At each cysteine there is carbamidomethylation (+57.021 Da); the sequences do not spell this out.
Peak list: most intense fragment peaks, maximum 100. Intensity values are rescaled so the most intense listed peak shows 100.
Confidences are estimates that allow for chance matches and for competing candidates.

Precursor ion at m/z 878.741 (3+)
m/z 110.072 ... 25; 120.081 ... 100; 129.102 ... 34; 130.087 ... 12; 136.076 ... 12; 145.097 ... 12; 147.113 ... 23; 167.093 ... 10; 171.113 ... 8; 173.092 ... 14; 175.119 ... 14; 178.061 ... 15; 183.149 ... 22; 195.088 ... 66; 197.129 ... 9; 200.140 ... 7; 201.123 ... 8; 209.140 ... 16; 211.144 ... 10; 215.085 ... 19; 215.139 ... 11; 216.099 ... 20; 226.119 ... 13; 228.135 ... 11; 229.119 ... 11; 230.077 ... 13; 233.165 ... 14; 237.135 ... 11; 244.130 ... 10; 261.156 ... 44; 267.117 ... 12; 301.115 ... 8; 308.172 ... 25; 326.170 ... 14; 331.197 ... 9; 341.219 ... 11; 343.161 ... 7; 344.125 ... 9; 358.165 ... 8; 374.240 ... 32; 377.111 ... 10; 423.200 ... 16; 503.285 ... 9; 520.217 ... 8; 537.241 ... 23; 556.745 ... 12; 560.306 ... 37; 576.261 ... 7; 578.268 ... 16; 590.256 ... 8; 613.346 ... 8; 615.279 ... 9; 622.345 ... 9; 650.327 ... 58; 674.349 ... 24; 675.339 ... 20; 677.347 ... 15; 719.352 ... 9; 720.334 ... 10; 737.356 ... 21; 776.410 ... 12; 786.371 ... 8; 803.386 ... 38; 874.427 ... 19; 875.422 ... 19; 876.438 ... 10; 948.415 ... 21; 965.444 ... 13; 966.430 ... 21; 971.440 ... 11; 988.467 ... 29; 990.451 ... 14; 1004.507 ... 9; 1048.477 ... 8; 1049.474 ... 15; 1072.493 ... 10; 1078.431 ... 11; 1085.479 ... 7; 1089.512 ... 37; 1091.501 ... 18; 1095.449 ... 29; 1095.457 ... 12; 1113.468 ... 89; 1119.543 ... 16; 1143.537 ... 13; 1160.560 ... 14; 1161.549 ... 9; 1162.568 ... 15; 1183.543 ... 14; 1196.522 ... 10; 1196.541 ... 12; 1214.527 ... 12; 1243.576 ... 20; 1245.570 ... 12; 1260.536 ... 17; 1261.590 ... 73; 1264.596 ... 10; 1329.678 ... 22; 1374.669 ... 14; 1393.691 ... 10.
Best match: GHLDNISNN[Deamidated]M[Oxidation]FITATNAENGELNK
Confidence in the match: 0.70
Alternative assignments: GHLDNISN[Deamidated]NM[Oxidation]FITATNAENGELNK (0.25)
The doubt is over which residue is modified.
Measured neutral mass: 2633.201 Da
Labelled peaks, taking the likeliest candidate: {"110.072": "imm H", "120.081": "imm F", "129.102": "y1-H2O", "130.087": "y1-NH3", "145.097": "internal-TA-CO", "147.113": "y1", "167.093": "a2", "173.092": "internal-TA", "195.088": "b2", "197.129": "internal-IT-H2O", "200.140": "internal-NI-CO", "201.123": "internal-IS", "215.139": "internal-IT", "216.099": "internal-TN", "228.135": "internal-NI", "229.119": "internal-LD", "230.077": "internal-DN", "244.130": "y2-NH3", "261.156": "y2", "301.115": "internal-ENG", "308.172": "b3", "343.161": "internal-LDN", "374.240": "y3", "377.111": "internal-NN[Deamidated]M[Oxidation]", "423.200": "b4", "503.285": "y4", "520.217": "b5-NH3", "537.241": "b5", "560.306": "y5", "650.327": "b6", "674.349": "y6", "719.352": "b7-H2O", "720.334": "b7-NH3", "737.356": "b7", "786.371": "y7-NH3", "803.386": "y7", "874.427": "y8", "948.415": "b9-H2O", "966.430": "b9", "971.440": "y9-NH3", "988.467": "y9", "1049.474": "y19++", "1072.493": "y10-NH3", "1089.512": "y10", "1095.449": "b10-H2O", "1113.468": "b10", "1143.537": "y11-NH3", "1160.560": "y11", "1196.541": "b11-CH4SO", "1243.576": "y12-H2O", "1260.536": "b11", "1261.590": "y12", "1374.669": "y13"}

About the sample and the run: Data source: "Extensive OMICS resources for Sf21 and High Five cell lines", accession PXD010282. Species in the dataset: Spodoptera frugiperda and Trichoplusia ni. Recorded for this sample: strain: Sf21; material: cells; extract: tryptic peptides, high pH reversed-phase prefractionated; method: MaxQuant Andromeda peak list, HCD FTMS. The protease used was trypsin. Charge deconvolution was applied to those fragments whose charge was readable.